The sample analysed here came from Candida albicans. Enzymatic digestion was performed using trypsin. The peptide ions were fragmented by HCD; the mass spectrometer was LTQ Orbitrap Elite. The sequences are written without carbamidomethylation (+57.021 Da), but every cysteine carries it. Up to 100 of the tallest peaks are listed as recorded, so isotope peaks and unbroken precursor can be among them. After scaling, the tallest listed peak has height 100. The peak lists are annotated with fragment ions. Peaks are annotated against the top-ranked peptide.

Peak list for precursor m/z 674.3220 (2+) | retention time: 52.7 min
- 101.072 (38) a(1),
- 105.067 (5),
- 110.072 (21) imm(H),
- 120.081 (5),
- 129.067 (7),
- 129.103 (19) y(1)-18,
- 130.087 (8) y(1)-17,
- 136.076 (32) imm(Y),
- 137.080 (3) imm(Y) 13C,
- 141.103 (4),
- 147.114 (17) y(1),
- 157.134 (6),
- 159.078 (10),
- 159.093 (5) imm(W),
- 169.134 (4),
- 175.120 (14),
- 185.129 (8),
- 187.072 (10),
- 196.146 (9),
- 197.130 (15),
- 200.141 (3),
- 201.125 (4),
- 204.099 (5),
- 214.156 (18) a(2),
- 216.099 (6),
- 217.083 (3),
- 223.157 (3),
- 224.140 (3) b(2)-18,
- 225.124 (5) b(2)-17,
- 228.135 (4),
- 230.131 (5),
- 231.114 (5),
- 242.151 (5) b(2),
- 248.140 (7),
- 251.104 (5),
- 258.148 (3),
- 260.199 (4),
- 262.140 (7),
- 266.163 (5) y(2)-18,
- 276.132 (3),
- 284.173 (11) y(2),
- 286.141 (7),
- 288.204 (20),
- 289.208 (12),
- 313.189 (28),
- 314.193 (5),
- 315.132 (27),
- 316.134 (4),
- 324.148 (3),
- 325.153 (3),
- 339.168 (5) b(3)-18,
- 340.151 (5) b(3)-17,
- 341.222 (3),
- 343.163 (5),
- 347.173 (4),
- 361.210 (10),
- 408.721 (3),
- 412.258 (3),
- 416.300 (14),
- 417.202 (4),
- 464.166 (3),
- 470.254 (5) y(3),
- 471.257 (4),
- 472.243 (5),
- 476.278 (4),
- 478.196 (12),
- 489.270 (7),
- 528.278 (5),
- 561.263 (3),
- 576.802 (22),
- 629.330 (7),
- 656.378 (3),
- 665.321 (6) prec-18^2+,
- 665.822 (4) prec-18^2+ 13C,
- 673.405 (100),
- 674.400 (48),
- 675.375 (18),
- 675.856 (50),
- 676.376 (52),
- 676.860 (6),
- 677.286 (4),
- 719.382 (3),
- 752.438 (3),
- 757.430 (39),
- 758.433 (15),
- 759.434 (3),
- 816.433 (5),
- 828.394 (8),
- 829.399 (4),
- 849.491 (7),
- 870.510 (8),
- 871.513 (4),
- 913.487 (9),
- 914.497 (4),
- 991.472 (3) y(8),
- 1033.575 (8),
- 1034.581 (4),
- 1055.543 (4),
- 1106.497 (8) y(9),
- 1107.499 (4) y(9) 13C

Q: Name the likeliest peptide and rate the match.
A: QIDYASAEWHK, secure, 99%

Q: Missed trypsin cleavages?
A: No site was missed.

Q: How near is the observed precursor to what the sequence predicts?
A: The deviation from the calculated m/z of 674.3200 is +2.9 ppm.